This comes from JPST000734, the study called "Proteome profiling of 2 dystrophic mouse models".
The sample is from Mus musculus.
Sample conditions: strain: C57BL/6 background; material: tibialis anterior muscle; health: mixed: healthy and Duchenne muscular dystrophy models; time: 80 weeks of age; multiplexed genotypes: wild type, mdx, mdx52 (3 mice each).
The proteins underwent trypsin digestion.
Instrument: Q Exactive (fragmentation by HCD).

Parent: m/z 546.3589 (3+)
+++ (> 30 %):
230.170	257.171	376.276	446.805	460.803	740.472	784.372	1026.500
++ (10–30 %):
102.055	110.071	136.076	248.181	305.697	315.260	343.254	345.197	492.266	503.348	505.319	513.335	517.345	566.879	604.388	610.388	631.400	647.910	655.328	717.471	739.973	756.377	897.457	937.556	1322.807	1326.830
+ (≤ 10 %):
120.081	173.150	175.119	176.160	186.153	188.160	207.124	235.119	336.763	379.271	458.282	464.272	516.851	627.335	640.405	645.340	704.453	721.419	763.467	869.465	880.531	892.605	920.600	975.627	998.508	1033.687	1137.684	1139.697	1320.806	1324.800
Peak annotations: 376.28 (y1 +K[TMT6plex]), 505.32 (y2 +E), 604.39 (y3 +V), 717.47 (y4 +I), 880.53 (y5 +Y), 937.56 (y6 +G), 647.91 (y7^2+ +K[TMT6plex]), 343.25 (b1 +[TMT6plex]-I), 379.27 (b3^2+ +K[TMT6plex]G), 920.60 (b4 +Y), 460.80 (b4^2+), 1033.69 (b5 +I), 517.35 (b5^2+), 566.88 (b6^2+ +V), 631.40 (b7^2+ +E), 315.26 (a1), 892.61 (a4), 102.06 (imm(E)), 136.08 (imm(Y)), 230.17 (intact tag)
Ranking:
- [TMT6plex]-IK[TMT6plex]GYIVEK[TMT6plex] | very strong, 99%
Chemical formula: C69[13C]12H136N13[15N]3O18
Theoretical neutral mass: 1636.0532 Da
Precursor mass error: +1.0 ppm
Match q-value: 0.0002
Protein match: Titin (Ttn, A2ASS6)
Taxon: Mus musculus
Precursor neutral mass: 1636.055 Da